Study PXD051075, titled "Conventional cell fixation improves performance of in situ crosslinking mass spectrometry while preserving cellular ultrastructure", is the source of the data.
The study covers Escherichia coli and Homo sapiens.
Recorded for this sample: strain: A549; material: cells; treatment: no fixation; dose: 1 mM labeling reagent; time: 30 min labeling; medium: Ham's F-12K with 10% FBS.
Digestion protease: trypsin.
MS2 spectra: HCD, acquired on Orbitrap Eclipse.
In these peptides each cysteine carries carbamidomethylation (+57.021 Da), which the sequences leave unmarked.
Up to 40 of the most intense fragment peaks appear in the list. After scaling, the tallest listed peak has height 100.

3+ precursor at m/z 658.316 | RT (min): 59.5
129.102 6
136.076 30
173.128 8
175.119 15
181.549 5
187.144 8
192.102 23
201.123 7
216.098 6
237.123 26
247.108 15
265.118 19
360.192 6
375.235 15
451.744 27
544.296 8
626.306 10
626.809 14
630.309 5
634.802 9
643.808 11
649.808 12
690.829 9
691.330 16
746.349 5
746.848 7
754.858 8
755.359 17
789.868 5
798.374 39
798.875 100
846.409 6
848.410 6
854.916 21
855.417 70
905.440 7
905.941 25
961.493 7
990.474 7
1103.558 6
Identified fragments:
136.076 → Imm-Y
173.128 → internal IS-CO
175.119 → y(1)
201.123 → internal IS
216.098 → internal SQ
237.123 → a(2)
247.108 → b(2)-H2O
265.118 → b(2)
360.192 → b(3)-H2O
375.235 → y(3)
451.744 → y(7)++
626.306 → y(10)++
626.809 → y(10)++ isotope
690.829 → y(11)++
746.349 → y(12)-NH3++
746.848 → y(12)-NH3++ isotope
754.858 → y(12)++
789.868 → y(13)-NH3++
798.374 → y(13)++
846.409 → y(14)-NH3++
854.916 → y(14)++
905.440 → y(15)++
Hits:
  YTISQEAYDQRQDTVR (confidence 0.99)
Mods: none
Chemical formula: C83H129N25O31
Calculated monoisotopic mass: 1971.9286 Da
Matched intensity: 47%
Bond coverage: 9 of 15
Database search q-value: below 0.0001
Source protein: Tubulin-folding cofactor B (TBCB, Q99426)
Protein positions: 107-122
Observed mass: 1971.926 Da
Order taken from the database: A7-D9, Q10-D13, T14-V15